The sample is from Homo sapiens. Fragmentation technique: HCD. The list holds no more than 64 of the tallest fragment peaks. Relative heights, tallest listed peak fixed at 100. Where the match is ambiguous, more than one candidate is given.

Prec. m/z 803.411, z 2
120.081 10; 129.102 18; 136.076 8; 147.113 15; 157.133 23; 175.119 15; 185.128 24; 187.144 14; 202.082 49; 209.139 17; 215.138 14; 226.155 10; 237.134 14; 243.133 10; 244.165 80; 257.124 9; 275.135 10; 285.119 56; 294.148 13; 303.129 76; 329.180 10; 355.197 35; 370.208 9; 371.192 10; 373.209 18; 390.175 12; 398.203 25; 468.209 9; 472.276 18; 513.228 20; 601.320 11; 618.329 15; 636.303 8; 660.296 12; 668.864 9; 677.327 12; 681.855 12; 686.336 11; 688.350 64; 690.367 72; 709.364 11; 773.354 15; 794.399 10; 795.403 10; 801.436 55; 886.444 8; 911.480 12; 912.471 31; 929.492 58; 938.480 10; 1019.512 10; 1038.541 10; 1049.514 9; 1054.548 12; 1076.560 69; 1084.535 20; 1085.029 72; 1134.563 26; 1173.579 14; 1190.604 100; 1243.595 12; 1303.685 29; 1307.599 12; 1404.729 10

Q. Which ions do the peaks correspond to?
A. 147.11 -> y1+ +K | 244.17 -> y2+ +P | 373.21 -> y3+ +E | 472.28 -> y4+ +V | 601.32 -> y5+ +E | 688.35 -> y6+ +S | 801.44 -> y7+ +I | 929.49 -> y8+ +Q | 1076.56 -> y9+ +F | 1190.60 -> y10+ +N | 1303.69 -> y11+ +L | 1404.73 -> y12+ +T | 202.08 -> b2+ +SN | 303.13 -> b3+ +T | 677.33 -> b6+ +LNF | 129.10 -> y1-H2O+ | 226.16 -> y2-H2O+ | 355.20 -> y3-H2O+ | 911.48 -> y8-H2O+ | 912.47 -> y8-NH3+ | 1173.58 -> y10-NH3+ | 285.12 -> b3-H2O+ | 398.20 -> b4-H2O+ | 513.23 -> b5-NH3+ | 660.30 -> b6-NH3+ | 275.14 -> a3+ | 794.40 -> parent-H2O++ | 187.14 -> TL-CO internal | 215.14 -> TL internal | 329.18 -> NTL internal | 390.18 -> NFQ internal | 120.08 -> Imm-F

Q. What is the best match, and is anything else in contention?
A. SNTLNFQISEVEPK (very high)

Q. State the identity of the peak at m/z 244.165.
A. The peak at m/z 244.165 is assigned to y2+, which represents the last 2 residues (PK), charge 1+.

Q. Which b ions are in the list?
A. b2, b3 and b6.

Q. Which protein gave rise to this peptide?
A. N-alpha-acetyltransferase 10 (NAA10, P41227), residues 123 to 136; it is shared, with other genes numbering 1.

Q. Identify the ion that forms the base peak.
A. For m/z 1190.604, the assignment is y10+: the last 10 residues (NFQISEVEPK), charge 1+.